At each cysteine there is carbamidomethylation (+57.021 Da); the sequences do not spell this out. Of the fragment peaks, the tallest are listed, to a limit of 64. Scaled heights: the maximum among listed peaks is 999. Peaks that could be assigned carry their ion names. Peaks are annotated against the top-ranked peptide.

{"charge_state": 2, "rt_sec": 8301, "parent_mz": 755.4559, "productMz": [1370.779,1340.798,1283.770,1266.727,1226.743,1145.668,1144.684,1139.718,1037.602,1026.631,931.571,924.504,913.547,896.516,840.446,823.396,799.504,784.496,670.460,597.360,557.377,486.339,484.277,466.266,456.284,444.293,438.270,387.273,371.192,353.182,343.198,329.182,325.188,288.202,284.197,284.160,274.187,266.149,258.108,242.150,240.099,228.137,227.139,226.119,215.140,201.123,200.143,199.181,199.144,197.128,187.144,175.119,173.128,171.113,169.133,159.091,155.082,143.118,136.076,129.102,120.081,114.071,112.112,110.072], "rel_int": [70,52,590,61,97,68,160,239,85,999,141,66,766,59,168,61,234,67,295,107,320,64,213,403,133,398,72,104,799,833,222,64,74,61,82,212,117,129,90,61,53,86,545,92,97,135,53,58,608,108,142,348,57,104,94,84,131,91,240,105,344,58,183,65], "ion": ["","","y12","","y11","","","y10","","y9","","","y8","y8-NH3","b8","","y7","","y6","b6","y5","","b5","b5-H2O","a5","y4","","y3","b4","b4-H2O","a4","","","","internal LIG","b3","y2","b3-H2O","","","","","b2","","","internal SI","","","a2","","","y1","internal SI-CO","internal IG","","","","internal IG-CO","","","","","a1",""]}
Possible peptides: {"(+26.02)-ISGSILNELIGLVR": "probable, 90%"}
Monoisotopic mass: 1508.8926 Da
Error: +3.1 ppm
Explained intensity: 75%
Bond coverage: 12 of 13
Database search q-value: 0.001
Protein: Cullin-associated NEDD8-dissociated protein 1 (CAND1, Q86VP6)
Protein's organism: Homo sapiens
Residues the ladder does not order: I1-S2

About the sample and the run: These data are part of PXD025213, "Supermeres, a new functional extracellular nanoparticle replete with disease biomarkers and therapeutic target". The sample comes from Homo sapiens. The peptides result from digestion with trypsin. Setup: Q Exactive Plus, HCD.